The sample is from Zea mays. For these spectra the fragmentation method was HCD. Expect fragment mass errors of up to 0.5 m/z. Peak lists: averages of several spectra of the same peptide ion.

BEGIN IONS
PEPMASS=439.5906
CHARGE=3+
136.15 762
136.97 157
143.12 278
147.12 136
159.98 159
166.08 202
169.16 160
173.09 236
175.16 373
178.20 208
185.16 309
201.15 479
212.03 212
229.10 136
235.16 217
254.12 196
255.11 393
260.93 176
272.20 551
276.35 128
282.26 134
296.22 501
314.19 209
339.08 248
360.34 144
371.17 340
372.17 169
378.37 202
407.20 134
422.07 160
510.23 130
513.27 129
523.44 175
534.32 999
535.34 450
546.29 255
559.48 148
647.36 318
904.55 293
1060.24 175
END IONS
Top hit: LSLVEQIYVPR
Confidence: 99%
Molecular formula: C61H101N15O17
Monoisotopic mass: 1315.7500 Da
Matched intensity: 55%
Bonds covered: 8 of 10
Annotation: imm(Y) at 136.15, a2 at 173.09, y1 at 175.16, b2 at 201.15, y2-18 at 254.12, y2 at 272.20, b3-18 at 296.22, b3 at 314.19, y3 at 371.17, b9^2 at 523.44, y4 at 534.32, y4 M+1 at 535.34, y5 at 647.36, y7 at 904.55